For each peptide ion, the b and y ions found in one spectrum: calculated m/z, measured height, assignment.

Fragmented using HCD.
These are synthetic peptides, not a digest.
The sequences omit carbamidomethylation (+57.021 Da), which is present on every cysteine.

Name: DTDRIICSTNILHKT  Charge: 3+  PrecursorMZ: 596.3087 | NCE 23
<pre>
120.066   77.10 y1
217.082   21.50 b2
248.160   84.57 y2
357.693   17.32 b6²⁺
363.219   23.01 y6²⁺
385.219   55.37 y3
413.743   19.12 y7²⁺
437.708   93.60 b7²⁺
481.224   33.18 b8²⁺
488.210   15.36 b4
498.303   66.75 y4
537.274   56.49 y9²⁺
588.769   42.41 b10²⁺
601.294   77.73 b5
611.388   30.91 y5
645.311   64.79 b11²⁺
714.378   100.00 b6
725.430   58.25 y6
728.409   21.89 y12²⁺
770.383   94.92 b13²⁺
785.922   27.12 y13²⁺
826.478   25.17 y7
834.430   70.26 b14²⁺
874.409   20.43 b7
913.510   59.81 y8
1062.488   20.17 b9
1073.541   38.50 y9
1176.531   19.75 b10
</pre>

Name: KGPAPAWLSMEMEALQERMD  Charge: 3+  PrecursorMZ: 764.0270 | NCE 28
<pre>
134.045   6.90 y1
186.124   2.96 b2
265.085   63.23 y2
339.647   3.94 y5²⁺
354.214   26.25 b4
354.695   4.27 b7²⁺
396.189   6.18 y6²⁺
411.237   7.89 b8²⁺
421.186   40.55 y3
431.708   3.85 y7²⁺
454.753   15.80 b9²⁺
496.229   3.70 y8²⁺
520.273   4.30 b10²⁺
522.303   13.32 b6
550.229   71.34 y4
561.750   7.37 y9²⁺
584.795   60.84 b11²⁺
650.315   19.21 b12²⁺
678.288   100.00 y5
708.383   31.64 b7
714.836   48.85 b13²⁺
750.355   36.40 b14²⁺
791.372   74.56 y6
806.897   3.99 b15²⁺
821.467   36.23 b8
862.409   70.61 y7
908.499   33.15 b9
935.447   2.41 b17²⁺
991.451   45.07 y8
1013.498   38.65 b18²⁺
1039.539   26.34 b10
1079.018   3.63 b19²⁺
1122.492   22.31 y9
1168.582   40.87 b11
1251.534   8.33 y10
1299.622   5.75 b12
</pre>

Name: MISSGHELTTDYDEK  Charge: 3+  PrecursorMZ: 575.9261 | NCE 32
<pre>
147.113   16.98 y1
245.132   20.95 b2
276.155   36.30 y2
307.142   0.52 b6²⁺
332.164   1.66 b3
371.663   1.31 b7²⁺
385.664   0.43 y6²⁺
391.182   12.43 y3
428.205   0.43 b8²⁺
554.246   24.49 y4
613.276   1.36 b6
625.780   18.29 y10²⁺
654.291   12.68 y11²⁺
669.273   9.11 y5
697.807   11.74 y12²⁺
741.323   100.00 y13²⁺
742.319   12.87 b7
770.320   13.71 y6
797.865   25.88 y14²⁺
855.403   0.84 b8
871.368   24.88 y7
984.452   22.12 y8
1113.495   19.18 y9
1172.525   0.49 b11
1250.554   1.38 y10
1307.575   1.77 y11
1394.607   0.62 y12
</pre>

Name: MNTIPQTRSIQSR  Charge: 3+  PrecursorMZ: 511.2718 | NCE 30
<pre>
175.119   2.81 y1
246.091   9.74 b2
347.138   6.34 b3
390.210   0.33 y3
424.241   0.39 y7²⁺
488.270   1.51 y8²⁺
536.797   100.00 y9²⁺
590.326   0.59 y5
593.339   17.65 y10²⁺
643.862   56.88 y11²⁺
700.884   48.32 y12²⁺
1072.586   0.56 y9
</pre>

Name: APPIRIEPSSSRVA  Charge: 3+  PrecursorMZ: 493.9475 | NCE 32
<pre>
169.097   7.31 b2
189.123   1.16 y2
352.190   1.98 y7²⁺
432.257   1.07 y4
519.289   1.78 y5
551.304   2.68 y10²⁺
606.321   1.67 y6
607.846   3.22 y11²⁺
656.373   100.00 y12²⁺
703.373   5.75 y7
704.899   4.70 y13²⁺
777.462   0.59 b7
945.500   1.31 y9
</pre>

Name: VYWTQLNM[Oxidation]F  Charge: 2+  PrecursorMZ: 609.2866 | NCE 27
<pre>
166.086   100.00 y1
263.139   40.92 b2
313.122   47.68 y2
427.165   39.14 y3
540.249   30.10 y4
769.355   28.32 y6
905.452   37.57 b7
</pre>

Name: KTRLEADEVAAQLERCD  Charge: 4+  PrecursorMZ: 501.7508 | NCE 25
<pre>
134.045   11.79 y1
290.113   0.81 y4²⁺
294.075   3.06 y2
346.655   11.29 y5²⁺
348.189   1.08 b9³⁺
371.868   7.84 b10³⁺
395.547   7.85 b11³⁺
407.725   2.72 b7²⁺
410.685   7.53 y6²⁺
438.233   2.01 b12³⁺
446.203   5.08 y7²⁺
450.177   11.03 y3
472.246   23.99 b8²⁺
475.928   0.83 b13³⁺
481.722   0.67 y8²⁺
521.780   58.50 b9²⁺
557.299   100.00 b10²⁺
570.976   4.01 b15³⁺
579.219   48.68 y4
592.817   48.54 b11²⁺
628.378   0.80 b5
656.846   40.06 b12²⁺
692.303   54.25 y5
699.415   1.10 b6
713.388   2.94 b13²⁺
820.362   12.32 y6
891.399   3.46 y7
943.484   2.12 b8
1184.627   0.68 b11
</pre>

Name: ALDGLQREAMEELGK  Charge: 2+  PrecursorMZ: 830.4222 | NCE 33
<pre>
147.113   39.72 y1
185.128   12.79 b2
204.134   96.83 y2
300.155   6.01 b3
317.218   53.61 y3
357.177   10.60 b4
446.261   24.62 y4
477.754   9.03 b9²⁺
575.304   10.66 y5
607.795   7.65 b11²⁺
672.317   11.05 b12²⁺
680.848   69.19 y12²⁺
706.344   9.55 y6
738.362   18.02 y13²⁺
754.421   5.08 b7
777.381   8.15 y7
883.463   9.77 b8
954.500   23.86 b9
1062.525   10.06 y9
1085.541   22.73 b10
1190.583   6.11 y10
1214.583   51.27 b11
1343.626   100.00 b12
1456.710   31.67 b13
1475.716   7.29 y13
1513.732   23.67 b14
</pre>

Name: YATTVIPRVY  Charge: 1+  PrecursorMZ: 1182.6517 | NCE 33
<pre>
235.108   6.29 b2
336.155   10.21 b3
437.203   18.74 b4
534.303   100.00 y4
536.271   47.85 b5
647.388   24.43 y5
649.356   16.24 b6
746.456   19.32 y6
847.504   13.45 y7
902.509   67.14 b8
948.551   4.04 y8
1001.578   34.20 b9
1019.588   91.41 y9
</pre>

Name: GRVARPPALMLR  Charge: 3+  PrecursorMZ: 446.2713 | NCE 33
<pre>
175.119   100.00 y1
214.130   15.80 b2
270.672   40.16 b5²⁺
288.203   14.56 y2
313.198   4.93 b3
350.712   16.44 y6²⁺
384.235   10.78 b4
399.239   34.94 y7²⁺
403.243   9.99 b8²⁺
419.243   21.02 y3
459.785   31.64 b9²⁺
477.289   7.05 y8²⁺
512.808   40.23 y9²⁺
525.305   53.96 b10²⁺
532.328   34.99 y4
540.336   9.20 b5
562.342   80.86 y10²⁺
581.848   25.05 b11²⁺
603.365   22.94 y5
700.417   41.94 y6
797.470   39.21 y7
</pre>

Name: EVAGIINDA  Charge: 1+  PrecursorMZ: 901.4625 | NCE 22
<pre>
205.082   0.57 y2
229.118   1.21 b2
300.155   2.09 b3
319.125   9.23 y3
357.177   20.94 b4
432.209   37.33 y4
470.261   100.00 b5
545.293   6.33 y5
583.345   77.00 b6
602.314   23.28 y6
673.352   48.12 y7
697.388   22.30 b7
772.420   0.84 y8
812.415   36.30 b8
</pre>

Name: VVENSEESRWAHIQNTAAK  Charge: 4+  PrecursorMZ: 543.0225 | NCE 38
<pre>
147.113   100.00 y1
199.144   64.31 b2
218.150   60.01 y2
289.187   24.16 y3
390.235   16.22 y4
441.743   16.16 y8²⁺
504.278   44.07 y5
614.634   6.15 y16³⁺
632.336   61.47 y6
648.352   4.18 y11²⁺
691.868   25.12 y12²⁺
745.420   58.06 y7
756.389   30.86 y13²⁺
769.373   18.48 b13²⁺
820.911   23.27 y14²⁺
864.427   52.44 y15²⁺
882.479   22.78 y8
921.448   28.15 y16²⁺
985.969   14.47 y17²⁺
</pre>

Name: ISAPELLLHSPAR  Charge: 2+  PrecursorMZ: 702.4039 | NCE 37
<pre>
175.119   23.28 y1
201.123   16.96 b2
340.696   4.10 y6²⁺
343.209   23.29 y3
397.238   4.57 y7²⁺
430.241   51.37 y4
453.780   12.32 y8²⁺
498.256   5.02 b5
518.301   5.71 y9²⁺
566.827   51.12 y10²⁺
567.300   100.00 y5
602.346   8.79 y11²⁺
611.340   4.29 b6
680.384   84.08 y6
724.424   1.89 b7
793.468   64.21 y7
906.552   36.45 y8
1035.595   25.83 y9
1132.647   65.43 y10
1203.684   11.91 y11
1290.716   9.80 y12
</pre>

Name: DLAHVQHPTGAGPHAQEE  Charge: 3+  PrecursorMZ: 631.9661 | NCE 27
<pre>
148.060   27.47 y1
229.118   27.39 b2
277.103   12.71 y2
300.155   5.96 b3
401.204   19.63 b7²⁺
405.162   10.91 y3
437.214   25.05 b4
449.730   4.46 b8²⁺
476.199   8.65 y4
500.254   11.08 b9²⁺
528.765   3.50 b10²⁺
536.283   18.31 b5
547.249   100.00 y11²⁺
564.283   6.62 b11²⁺
592.794   13.92 b12²⁺
613.258   3.43 y5
615.779   8.84 y12²⁺
641.320   5.48 b13²⁺
664.341   26.15 b6
679.808   5.01 y13²⁺
709.850   34.91 b14²⁺
729.342   25.27 y14²⁺
745.368   22.06 b15²⁺
767.332   6.44 y7
797.871   28.69 y15²⁺
801.400   60.84 b7
809.398   14.88 b16²⁺
833.390   34.20 y16²⁺
838.369   5.73 y8
873.919   6.68 b17²⁺
895.390   26.44 y9
996.438   9.67 y10
1093.491   15.64 y11
</pre>